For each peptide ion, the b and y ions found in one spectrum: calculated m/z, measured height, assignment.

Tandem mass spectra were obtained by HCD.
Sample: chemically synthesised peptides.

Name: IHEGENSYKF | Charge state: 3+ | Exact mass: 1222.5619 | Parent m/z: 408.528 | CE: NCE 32
n;m/z;norm. int. (%);annotation
1;166.086;33.2;y1
2;190.600;0.5;b3++
3;219.111;3.2;b4++
4;229.126;1.3;y3++
5;251.150;100.0;b2
6;272.642;5.8;y4++
7;283.632;5.1;b5++
8;294.181;87.0;y2
9;340.654;0.9;b6++
10;380.193;45.1;b3
11;384.170;0.7;b7++
12;437.214;44.9;b4
13;457.245;23.4;y3
14;544.277;17.8;y4
15;566.257;31.8;b5
16;658.320;3.2;y5
17;680.300;9.6;b6
18;767.332;1.0;b7

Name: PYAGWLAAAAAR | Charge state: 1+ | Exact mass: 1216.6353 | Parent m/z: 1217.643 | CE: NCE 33
n;m/z;norm. int. (%);annotation
1;175.119;100.0;y1
2;246.156;15.6;y2
3;261.123;26.0;b2
4;317.193;13.5;y3
5;332.160;35.3;b3
6;388.230;25.8;y4
7;389.182;46.0;b4
8;459.267;15.9;y5
9;530.305;22.0;y6
10;575.261;78.2;b5
11;643.389;22.3;y7
12;688.345;83.4;b6
13;759.382;65.6;b7
14;830.420;73.2;b8
15;901.457;50.5;b9
16;972.494;26.2;b10
17;1043.531;14.6;b11

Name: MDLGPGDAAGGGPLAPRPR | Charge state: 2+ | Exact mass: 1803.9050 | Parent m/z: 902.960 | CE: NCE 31
n;m/z;norm. int. (%);annotation
1;175.119;4.6;y1
2;247.075;3.2;b2
3;272.172;4.8;y2
4;360.159;1.1;b3
5;417.180;1.0;b4
6;460.775;0.8;y9++
7;489.286;1.6;y10++
8;524.804;2.2;y11++
9;525.326;4.8;y4
10;560.323;60.4;y12++
11;596.363;1.9;y5
12;617.836;1.4;y13++
13;694.873;10.5;y15++
14;723.384;11.0;y16++
15;757.319;1.3;b8
16;779.926;100.0;y17++
17;806.500;1.5;y7
18;837.440;2.6;y18++
19;863.521;1.0;y8
20;920.542;1.7;y9
21;977.564;4.4;y10
22;1048.601;2.3;y11
23;1119.638;3.7;y12
24;1533.748;1.5;b17

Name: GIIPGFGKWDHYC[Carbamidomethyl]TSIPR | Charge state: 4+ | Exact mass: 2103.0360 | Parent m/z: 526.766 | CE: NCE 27
n;m/z;norm. int. (%);annotation
1;171.113;9.6;b2
2;175.119;2.7;y1
3;272.172;1.4;y2
4;284.197;4.0;b3
5;448.718;1.8;y7++
6;507.242;1.4;y12+++
7;573.336;2.0;y5
8;575.272;5.8;y14+++
9;607.623;100.0;y15+++
10;645.317;37.5;y16+++
11;667.801;1.1;y10++
12;733.366;4.0;y6
13;760.359;2.2;y12++
14;833.893;2.2;y13++
15;862.404;7.1;y14++
16;896.429;2.7;y7
17;910.930;2.6;y15++

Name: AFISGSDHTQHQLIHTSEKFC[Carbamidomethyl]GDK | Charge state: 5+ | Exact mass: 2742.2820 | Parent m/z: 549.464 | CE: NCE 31
n;m/z;norm. int. (%);annotation
1;147.113;45.7;y1
2;219.113;100.0;b2
3;332.197;9.6;b3
4;536.242;27.1;y9++
5;567.279;10.6;y14+++
6;591.270;19.1;b11++
7;591.960;7.6;b16+++
8;604.772;35.5;y10++
9;626.260;19.8;y5
10;643.648;9.3;y16+++
11;661.314;28.2;y11++
12;678.309;10.5;b7
13;689.334;21.2;y17+++
14;717.856;19.6;y12++
15;754.355;12.8;y6
16;756.687;15.8;y19+++
17;768.384;9.2;b14++
18;775.694;34.0;y20+++
19;781.885;12.8;y13++
20;804.705;93.8;y21+++
21;970.430;14.4;y8
22;1071.478;25.5;y9
23;1208.536;8.6;y10

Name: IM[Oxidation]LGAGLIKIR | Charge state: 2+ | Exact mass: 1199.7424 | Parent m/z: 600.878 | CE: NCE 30
n;m/z;norm. int. (%);annotation
1;175.119;12.8;y1
2;261.127;51.0;b2
3;288.203;6.1;y2
4;374.211;6.3;b3
5;414.277;5.8;y8++
6;416.298;8.2;y3
7;431.232;1.6;b4
8;470.819;15.4;y9++
9;529.382;7.1;y4
10;544.336;38.6;y10++
11;559.291;3.0;b6
12;642.466;4.5;y5
13;699.488;29.4;y6
14;770.525;13.6;y7
15;827.546;62.0;y8
16;940.630;100.0;y9
17;1087.666;2.2;y10

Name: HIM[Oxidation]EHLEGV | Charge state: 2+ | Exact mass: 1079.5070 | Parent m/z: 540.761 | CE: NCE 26
n;m/z;norm. int. (%);annotation
1;118.086;5.7;y1
2;175.108;8.0;y2
3;251.150;15.1;b2
4;304.150;14.3;y3
5;332.647;23.0;b5++
6;389.189;23.7;b6++
7;417.234;4.7;y4
8;453.711;100.0;b7++
9;482.221;42.0;b8++
10;664.287;30.3;b5
11;777.371;19.0;b6
12;830.371;12.7;y7
13;906.414;5.0;b7
14;943.455;7.4;y8

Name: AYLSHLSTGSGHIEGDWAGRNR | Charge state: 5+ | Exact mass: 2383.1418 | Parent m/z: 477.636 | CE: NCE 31
n;m/z;norm. int. (%);annotation
1;175.119;23.7;y1
2;235.108;38.6;b2
3;380.204;76.9;y6++
4;437.550;25.4;y11+++
5;466.228;32.0;y8++
6;504.575;19.3;y14+++
7;509.254;7.9;b10++
8;530.750;52.1;y9++
9;538.257;100.0;y15+++
10;567.268;46.3;y16+++
11;587.292;74.0;y10++
12;604.963;23.6;y17+++
13;650.649;20.9;y18+++
14;655.821;13.5;y11++
15;756.359;25.1;y14++
16;806.882;14.5;y15++
17;850.398;27.7;y16++
18;906.940;17.2;y17++

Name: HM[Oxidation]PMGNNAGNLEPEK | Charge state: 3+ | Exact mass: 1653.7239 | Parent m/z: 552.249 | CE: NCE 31
n;m/z;norm. int. (%);annotation
1;147.113;18.5;y1
2;276.155;5.3;y2
3;285.102;27.2;b2
4;373.208;96.9;y3
5;399.655;34.2;b7++
6;435.173;18.6;b8++
7;502.251;10.5;y4
8;513.195;32.5;b4
9;543.265;11.8;y10++
10;570.216;9.7;b5
11;615.335;20.3;y5
12;684.259;33.3;b6
13;729.378;20.7;y6
14;786.399;100.0;y7
15;798.302;37.8;b7
16;857.436;16.4;y8
17;1040.404;3.2;b10

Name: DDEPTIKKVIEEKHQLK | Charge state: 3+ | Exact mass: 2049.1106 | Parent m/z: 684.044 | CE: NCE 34
n;m/z;norm. int. (%);annotation
1;147.113;47.7;y1
2;231.061;100.0;b2
3;260.197;14.4;y2
4;360.104;10.6;b3
5;388.255;14.9;y3
6;512.793;6.8;y8++
7;525.314;22.8;y4
8;626.375;9.5;y10++
9;653.409;10.6;y5
10;690.422;26.2;y11++
11;746.964;7.3;y12++
12;782.452;15.5;y6
13;797.488;15.8;y13++
14;846.014;44.1;y14++
15;911.495;21.4;y7
16;1024.579;24.5;y8
17;1123.647;16.6;y9
18;1251.742;8.5;y10

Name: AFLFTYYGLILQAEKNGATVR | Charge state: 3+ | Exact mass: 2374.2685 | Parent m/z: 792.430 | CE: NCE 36
n;m/z;norm. int. (%);annotation
1;175.119;11.3;y1
2;219.113;100.0;b2
3;274.187;3.3;y2
4;332.197;25.9;b3
5;373.219;0.9;y7++
6;375.235;5.1;y3
7;446.272;1.2;y4
8;473.259;1.6;y9++
9;479.265;3.7;b4
10;503.294;16.3;y5
11;537.289;5.9;y10++
12;593.831;12.1;y11++
13;617.337;20.9;y6
14;650.373;11.6;y12++
15;706.915;6.1;y13++
16;735.425;13.2;y14++
17;745.432;23.8;y7
18;816.957;13.3;y15++
19;874.474;24.5;y8
20;898.489;5.8;y16++
21;945.511;48.0;y9
22;949.013;6.7;y17++
23;1022.547;3.7;y18++
24;1073.570;49.8;y10
25;1152.623;1.2;y20++
26;1186.654;68.8;y11
27;1299.738;28.8;y12
28;1412.822;5.3;y13
29;1469.844;16.6;y14
30;1632.907;6.9;y15

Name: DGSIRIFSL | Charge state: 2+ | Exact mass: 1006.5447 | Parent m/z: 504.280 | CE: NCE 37
n;m/z;norm. int. (%);annotation
1;132.102;100.0;y1
2;173.056;30.2;b2
3;219.134;85.4;y2
4;260.088;21.1;b3
5;265.140;3.2;b5++
6;529.273;90.4;b5
7;635.388;55.2;y5
8;642.357;39.7;b6
9;748.472;44.8;y6
10;789.425;35.0;b7
11;835.504;46.9;y7
12;876.457;23.0;b8
13;892.525;7.4;y8

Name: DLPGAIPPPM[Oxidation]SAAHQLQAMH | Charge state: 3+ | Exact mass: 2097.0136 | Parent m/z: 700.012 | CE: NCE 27
n;m/z;norm. int. (%);annotation
1;156.077;3.6;y1
2;229.118;1.7;b2
3;287.117;0.4;y2
4;358.154;0.3;y3
5;383.193;0.4;b4
6;454.230;7.3;b5
7;567.314;2.9;b6
8;599.297;0.3;y5
9;669.308;4.1;y12++
10;686.340;1.1;b14++
11;717.834;9.5;y13++
12;766.361;100.0;y14++
13;822.903;5.7;y15++
14;858.421;1.1;y16++
15;886.932;1.9;y17++
16;935.452;3.2;y8
17;935.459;3.2;y18++
18;1337.609;1.0;y12
19;1434.662;0.5;y13

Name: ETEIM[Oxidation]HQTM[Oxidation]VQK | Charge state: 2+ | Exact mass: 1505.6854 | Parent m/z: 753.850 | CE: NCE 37
n;m/z;norm. int. (%);annotation
1;147.113;85.1;y1
2;231.098;62.2;b2
3;275.171;58.3;y2
4;360.140;100.0;b3
5;374.240;37.5;y3
6;444.224;24.8;y7++
7;473.224;14.1;b4
8;493.716;6.9;b8++
9;517.742;13.1;y8++
10;521.275;24.9;y4
11;620.260;8.5;b5
12;622.323;40.1;y5
13;750.381;52.9;y6
14;757.319;11.6;b6
15;885.377;27.2;b7
16;887.440;47.4;y7
17;986.425;10.5;b8
18;1034.476;9.9;y8